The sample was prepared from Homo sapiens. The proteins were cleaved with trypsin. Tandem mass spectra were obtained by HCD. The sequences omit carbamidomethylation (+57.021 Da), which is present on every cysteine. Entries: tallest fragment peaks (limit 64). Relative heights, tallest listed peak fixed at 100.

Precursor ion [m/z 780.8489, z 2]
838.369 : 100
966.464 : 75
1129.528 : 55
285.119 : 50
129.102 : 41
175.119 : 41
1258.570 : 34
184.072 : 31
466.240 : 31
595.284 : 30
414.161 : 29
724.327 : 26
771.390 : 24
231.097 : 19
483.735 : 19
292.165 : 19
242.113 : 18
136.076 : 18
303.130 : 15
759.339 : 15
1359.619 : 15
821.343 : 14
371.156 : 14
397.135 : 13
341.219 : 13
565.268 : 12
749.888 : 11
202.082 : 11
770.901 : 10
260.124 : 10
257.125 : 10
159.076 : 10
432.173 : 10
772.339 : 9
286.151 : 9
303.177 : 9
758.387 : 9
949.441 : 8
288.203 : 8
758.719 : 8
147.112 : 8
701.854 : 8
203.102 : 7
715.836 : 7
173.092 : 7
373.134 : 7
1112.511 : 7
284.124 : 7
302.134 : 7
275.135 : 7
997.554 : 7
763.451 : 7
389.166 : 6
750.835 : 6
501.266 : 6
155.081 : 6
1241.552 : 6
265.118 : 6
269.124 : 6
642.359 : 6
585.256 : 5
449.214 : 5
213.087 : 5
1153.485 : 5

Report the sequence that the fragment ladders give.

The precursor ion at m/z 780.8489 carries charge 2+, so its neutral mass is 1559.683 Da.

Beginning at water plus a proton (19.018), read the y ions from the C-terminus:
y1 175.119: +156.101 = R
y2 303.177: +128.058 = Q
y3 466.240: +163.063 = Y
y4 595.284: +129.044 = E
y5 724.327: +129.043 = E
y6 838.369: +114.042 = N
y7 966.464: +128.095 = K
y8 1129.528: +163.064 = Y
y9 1258.570: +129.042 = E
y10 1359.619: +101.049 = T
Step from the last y ion to MH+: 201.07 = possibly N + S

Reading the b ions from the N-terminus, with a proton (1.007) as the start:
b2 202.082: +201.075 = possibly N + S
b3 303.130: +101.048 = T
b4 432.173: +129.043 = E

Partial sequence: <gap 201.075>TEYKNEEYQR.

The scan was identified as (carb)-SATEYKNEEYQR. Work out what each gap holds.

(carb)-SA weighs 201.075, for the gap of 201.075.
Total: 1559.685 Da calculated, 1559.683 Da from the precursor.

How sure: confident, 99%
Matched peaks: 175.119 y1; 303.177 y2; 466.240 y3; 595.284 y4; 724.327 y5; 838.369 y6; 966.464 y7; 483.735 y7^2; 1129.528 y8; 565.268 y8^2; 1258.570 y9; 1359.619 y10; 715.836 y11^2; 202.082 b2; 303.130 b3; 432.173 b4; 286.151 y2-NH3; 449.214 y3-NH3; 821.343 y6-NH3; 949.441 y7-NH3; 1112.511 y8-NH3; 1241.552 y9-NH3; 184.072 b2-H2O; 285.119 b3-H2O; 414.161 b4-H2O; 275.135 a3; 772.339 precursor-NH3^2; 155.081 int AT-H2O; 173.092 int AT; 203.102 int TE-CO; 213.087 int TE-H2O; 231.097 int TE; 284.124 int ATE-H2O; 292.165 int YK; 302.134 int ATE; 373.134 int NEE; 136.076 imm Y